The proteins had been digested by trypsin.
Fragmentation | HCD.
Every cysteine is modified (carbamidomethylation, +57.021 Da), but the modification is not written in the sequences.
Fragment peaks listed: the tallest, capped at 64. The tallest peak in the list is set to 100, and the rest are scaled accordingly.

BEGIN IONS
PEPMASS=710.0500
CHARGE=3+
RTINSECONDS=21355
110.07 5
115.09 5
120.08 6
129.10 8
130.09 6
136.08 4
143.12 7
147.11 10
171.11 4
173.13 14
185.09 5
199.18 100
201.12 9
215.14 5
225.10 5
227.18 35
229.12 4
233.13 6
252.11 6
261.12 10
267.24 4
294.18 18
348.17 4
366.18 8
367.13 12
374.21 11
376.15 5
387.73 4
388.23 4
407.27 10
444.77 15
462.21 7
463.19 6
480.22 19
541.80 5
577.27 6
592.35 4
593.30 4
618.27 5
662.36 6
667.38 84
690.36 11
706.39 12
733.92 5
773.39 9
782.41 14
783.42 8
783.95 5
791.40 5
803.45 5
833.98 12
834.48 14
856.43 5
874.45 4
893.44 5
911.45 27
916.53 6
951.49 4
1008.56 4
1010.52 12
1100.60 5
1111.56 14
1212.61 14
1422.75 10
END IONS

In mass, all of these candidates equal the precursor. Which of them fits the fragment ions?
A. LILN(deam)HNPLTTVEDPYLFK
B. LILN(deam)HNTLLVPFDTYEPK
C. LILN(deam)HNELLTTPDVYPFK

It's A: LILN(deam)HNPLTTVEDPYLFK. Count of matched b and y ions: 16 for A, 6 for B and 7 for C.

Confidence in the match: good
Also possible: LILNHN(deam)PLTTVEDPYLFK | speculative
Ions assigned (first sequence):
y1: 147.11
y2: 294.18
y3: 407.27
y5: 667.38
y6: 782.41
y7: 911.45
y8: 1010.52
y9: 1111.56
y10: 1212.61
y12: 1422.75
y16++: 951.49
b2: 227.18
b5: 592.35
b6: 706.39
b7: 803.45
b8: 916.53
y1-H2O: 129.10
y1-NH3: 130.09
y7-H2O: 893.44
b10-H2O: 1100.60
a2: 199.18
int(TV-CO): 173.13
int(TV): 201.12
int(LT): 215.14
int(LN(deam)): 229.12
int(PY-CO): 233.13
int(HN): 252.11
int(PY): 261.12
int(LN(deam)H): 366.18
int(N(deam)HN): 367.13
int(PYL): 374.21
int(DPY): 376.15
int(LN(deam)HN): 480.22
imm. H: 110.07
imm. F: 120.08
imm. Y: 136.08